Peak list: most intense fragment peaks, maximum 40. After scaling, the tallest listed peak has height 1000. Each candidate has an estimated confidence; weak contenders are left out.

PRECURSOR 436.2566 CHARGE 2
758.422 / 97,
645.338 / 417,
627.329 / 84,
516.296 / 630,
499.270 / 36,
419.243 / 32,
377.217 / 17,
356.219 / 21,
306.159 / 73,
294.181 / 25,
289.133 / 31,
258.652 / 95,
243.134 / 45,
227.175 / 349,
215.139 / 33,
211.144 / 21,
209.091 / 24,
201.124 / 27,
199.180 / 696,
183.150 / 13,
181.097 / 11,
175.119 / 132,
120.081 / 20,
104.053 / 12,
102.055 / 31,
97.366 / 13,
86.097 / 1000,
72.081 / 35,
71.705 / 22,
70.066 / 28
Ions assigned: {"175.12": "y1+ +R", "306.16": "y2+ +M", "419.24": "y3+ +I", "516.30": "y4+ +P", "258.65": "y4++", "645.34": "y5+ +E", "758.42": "y6+ +L", "227.18": "b2+ +LL", "356.22": "b3+ +E", "289.13": "y2-NH3+", "499.27": "y4-NH3+", "627.33": "y5-H2O+", "199.18": "a2+", "183.15": "int. PI-CO", "211.14": "int. PI", "215.14": "int. LE-CO", "243.13": "int. LE", "70.07": "imm(P)", "86.10": "imm(L/I)", "102.06": "imm(E)", "104.05": "imm(M)"}
Best candidate: LLEPIMR [high]
Modifications: none
Chemical formula: C39H70N10O10S
Calculated monoisotopic mass: 870.4997 Da
Precursor mass error: -1.2 ppm
Explained intensity: 95%
Bonds covered: 6 of 6
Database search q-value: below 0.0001
Source protein: Elongation factor G (fusA, A1B023)
Protein's organism: Paracoccus denitrificans
Precursor neutral mass: 870.499 Da

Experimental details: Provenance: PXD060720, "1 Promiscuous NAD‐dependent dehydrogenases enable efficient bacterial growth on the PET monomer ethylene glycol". The material is from Paracoccus denitrificans SD1. Recorded for this sample: material: cells. The enzyme used for digestion was trypsin. Mass spectrometer: Orbitrap Exploris 480. Fragmentation method: HCD.